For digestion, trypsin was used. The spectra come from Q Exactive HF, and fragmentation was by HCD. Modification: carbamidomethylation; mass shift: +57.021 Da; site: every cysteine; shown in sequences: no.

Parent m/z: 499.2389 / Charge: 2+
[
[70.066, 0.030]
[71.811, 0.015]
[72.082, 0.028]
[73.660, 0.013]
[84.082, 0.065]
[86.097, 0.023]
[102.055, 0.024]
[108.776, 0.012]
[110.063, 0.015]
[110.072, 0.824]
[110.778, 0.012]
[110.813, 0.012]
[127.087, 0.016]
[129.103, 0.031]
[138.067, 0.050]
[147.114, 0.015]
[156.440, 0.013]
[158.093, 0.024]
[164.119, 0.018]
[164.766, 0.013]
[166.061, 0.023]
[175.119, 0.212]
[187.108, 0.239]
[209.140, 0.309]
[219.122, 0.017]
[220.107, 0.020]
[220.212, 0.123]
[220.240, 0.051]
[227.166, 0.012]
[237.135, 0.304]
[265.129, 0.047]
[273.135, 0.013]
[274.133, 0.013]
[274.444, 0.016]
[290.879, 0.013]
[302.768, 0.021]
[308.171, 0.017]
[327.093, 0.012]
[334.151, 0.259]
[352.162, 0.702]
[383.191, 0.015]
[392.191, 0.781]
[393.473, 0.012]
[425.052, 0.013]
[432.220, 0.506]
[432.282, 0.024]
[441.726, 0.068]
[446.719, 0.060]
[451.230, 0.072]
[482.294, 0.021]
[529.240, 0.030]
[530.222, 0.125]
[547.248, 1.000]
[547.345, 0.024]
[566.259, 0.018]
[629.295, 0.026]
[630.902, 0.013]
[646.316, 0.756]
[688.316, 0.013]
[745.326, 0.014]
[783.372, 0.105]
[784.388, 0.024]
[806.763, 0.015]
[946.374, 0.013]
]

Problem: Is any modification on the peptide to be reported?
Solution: Yes. To be listed: deamidation on N5.

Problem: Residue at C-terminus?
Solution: R, that is, arginine.

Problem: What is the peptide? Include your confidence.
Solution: DVHVN(+0.98)GAER
How sure: 99%
Alternatives: none close

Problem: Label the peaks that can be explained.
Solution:
72.082 Imm-V
102.055 Imm-E
110.072 Imm-H
158.093 y1-NH3
175.119 y1
187.108 a2
209.140 internal VH-CO
237.135 internal VH
334.151 b3-H2O
352.162 b3
392.191 y7^2+
432.220 y4
441.726 y8^2+
451.230 b4
529.240 y5-H2O
530.222 y5-NH3
547.248 y5
566.259 b5
629.295 y6-NH3
646.316 y6
783.372 y7